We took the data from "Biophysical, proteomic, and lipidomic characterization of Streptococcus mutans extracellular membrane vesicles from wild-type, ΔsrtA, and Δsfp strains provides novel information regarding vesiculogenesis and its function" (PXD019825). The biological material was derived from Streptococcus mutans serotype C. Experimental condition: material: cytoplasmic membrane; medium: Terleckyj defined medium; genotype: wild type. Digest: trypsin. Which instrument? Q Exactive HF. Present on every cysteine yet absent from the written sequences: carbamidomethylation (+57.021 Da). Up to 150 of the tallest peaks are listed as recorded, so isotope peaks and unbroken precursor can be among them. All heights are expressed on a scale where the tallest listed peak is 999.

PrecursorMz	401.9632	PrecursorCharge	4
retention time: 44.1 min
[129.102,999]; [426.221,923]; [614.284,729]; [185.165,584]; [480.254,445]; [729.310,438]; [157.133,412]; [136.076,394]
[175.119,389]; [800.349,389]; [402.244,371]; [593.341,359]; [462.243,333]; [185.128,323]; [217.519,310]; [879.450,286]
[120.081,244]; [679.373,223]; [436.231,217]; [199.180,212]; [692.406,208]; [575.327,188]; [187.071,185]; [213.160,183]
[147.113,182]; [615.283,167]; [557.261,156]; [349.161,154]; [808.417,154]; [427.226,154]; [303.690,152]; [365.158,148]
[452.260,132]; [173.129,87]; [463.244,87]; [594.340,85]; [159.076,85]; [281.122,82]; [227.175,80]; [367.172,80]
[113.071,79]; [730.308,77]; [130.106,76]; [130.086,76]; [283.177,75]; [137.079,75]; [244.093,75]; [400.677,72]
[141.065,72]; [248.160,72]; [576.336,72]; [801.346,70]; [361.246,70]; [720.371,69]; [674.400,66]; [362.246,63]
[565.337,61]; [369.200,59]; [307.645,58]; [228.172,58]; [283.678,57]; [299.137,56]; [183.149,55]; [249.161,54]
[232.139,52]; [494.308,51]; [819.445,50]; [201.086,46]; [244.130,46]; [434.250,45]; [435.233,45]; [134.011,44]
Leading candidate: AGHTLIVLADGMGGHR - 0.99
Modifications: none
Theoretical neutral mass: 1603.8253 Da
Bonds covered: 11 of 15
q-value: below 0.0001
Source protein: protein-serine/threonine phosphatase (IGS65_005505, A0AAX1K4X2)
Organism: Streptococcus mutans
Neutral mass: 1603.824 Da
Order taken from the database: A1-T4, G14-H15
Matched peaks: y4+ = 426.221 | y6+ = 614.284 | int(IV-CO) = 185.165 | b5+ = 480.254 | y7+ = 729.310 | int(LA-CO) = 157.133 | y1+ = 175.119 | y8+ = 800.349 | b6+ = 593.341 | b5-H2O+ = 462.243 | int(LA) = 185.128 | int(LI-CO) = 199.180 | b7+ = 692.406 | b6-H2O+ = 575.327 | int(AD) = 187.071 | int(IV) = 213.160 | y6+ 13C = 615.283 | y5+ = 557.261 | b4-H2O+ = 349.161 | y4+ 13C = 427.226 | y7++ = 365.158 | a5+ = 452.260 | b5-H2O+ 13C = 463.244 | b6+ 13C = 594.340 | int(AD-CO) = 159.076 | int(LI) = 227.175 | b4+ = 367.172 | y7+ 13C = 730.308 | int(ADG) = 244.093 | y8+ 13C = 801.346 | b7-H2O+ = 674.400 | y3+ = 369.200 | y6++ = 307.645